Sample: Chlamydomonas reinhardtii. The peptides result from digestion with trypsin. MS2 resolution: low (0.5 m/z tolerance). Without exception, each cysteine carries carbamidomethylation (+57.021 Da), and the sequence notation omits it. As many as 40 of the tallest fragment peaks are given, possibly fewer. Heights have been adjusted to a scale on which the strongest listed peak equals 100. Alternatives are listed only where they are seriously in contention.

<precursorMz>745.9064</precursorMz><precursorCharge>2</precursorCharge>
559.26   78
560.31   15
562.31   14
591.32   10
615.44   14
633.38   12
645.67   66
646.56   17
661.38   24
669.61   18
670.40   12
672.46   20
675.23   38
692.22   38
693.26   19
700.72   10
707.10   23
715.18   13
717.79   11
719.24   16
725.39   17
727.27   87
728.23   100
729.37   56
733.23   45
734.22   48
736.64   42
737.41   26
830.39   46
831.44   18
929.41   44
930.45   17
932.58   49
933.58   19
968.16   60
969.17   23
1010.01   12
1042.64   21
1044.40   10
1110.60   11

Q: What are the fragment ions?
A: y5 559.26, y6 +L 672.46, y7 +G 729.37, y8 +T 830.39, y9 +V 929.41, y10 +L 1042.64, b5 562.31, b6 +V 661.38, b9 +TGL 932.58, a6 633.38, p-H2O 2+ 736.64, y5 isotope 560.31, y8 isotope 831.44, y9 isotope 930.45, b9 isotope 933.58

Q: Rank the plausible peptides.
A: FIGMLVTGLPADTR
Estimated confidence: secure